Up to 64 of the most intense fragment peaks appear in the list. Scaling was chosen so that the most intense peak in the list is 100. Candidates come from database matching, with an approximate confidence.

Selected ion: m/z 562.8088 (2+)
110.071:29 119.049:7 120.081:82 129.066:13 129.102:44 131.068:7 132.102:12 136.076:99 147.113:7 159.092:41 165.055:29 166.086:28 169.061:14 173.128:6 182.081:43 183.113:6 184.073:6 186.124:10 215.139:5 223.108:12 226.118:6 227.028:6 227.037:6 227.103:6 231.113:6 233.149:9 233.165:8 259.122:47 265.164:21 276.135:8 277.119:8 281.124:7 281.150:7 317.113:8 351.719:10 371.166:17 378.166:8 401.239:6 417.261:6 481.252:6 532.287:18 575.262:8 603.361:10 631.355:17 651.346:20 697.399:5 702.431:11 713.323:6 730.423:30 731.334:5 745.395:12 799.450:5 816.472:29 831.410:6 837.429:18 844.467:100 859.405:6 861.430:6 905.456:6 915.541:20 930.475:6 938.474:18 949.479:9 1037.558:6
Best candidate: FLRDVVNVY
Probability: 0.99
Mass error: +0.4 ppm; Protein: UDP-N-acetylhexosamine pyrophosphorylase (UAP1, Q16222); Protein's organism: Homo sapiens; Residues whose order the peaks leave open: F1-R3
Identified fragments:
- F immonium, 120.081
- Y immonium, 136.076
- y1, 182.081
- a2, 233.165
- y2, 281.150
- y3-NH3, 378.166
- b3, 417.261
- b4, 532.287
- a5, 603.361
- b5, 631.355
- a6, 702.431
- b6, 730.423
- a7, 816.472
- b7, 844.467
Further peaks fit a co-eluting peptide: GQTWTREVF (2+), giving y1 166.086, y5 651.346, y6 837.429, b7 859.405, y7 938.474

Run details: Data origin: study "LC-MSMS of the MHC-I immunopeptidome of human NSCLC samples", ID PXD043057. Species sampled: Homo sapiens. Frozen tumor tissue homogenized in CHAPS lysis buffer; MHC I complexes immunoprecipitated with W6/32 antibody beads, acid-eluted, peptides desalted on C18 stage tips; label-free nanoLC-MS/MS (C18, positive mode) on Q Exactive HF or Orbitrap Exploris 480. Conditions of this sample: material: lung tumor tissue; clinical group: non-small cell lung carcinoma; extract: MHC class I immunoprecipitation (W6/32), eluted peptides. The peptides under study were measured in the absence of a protease digestion step.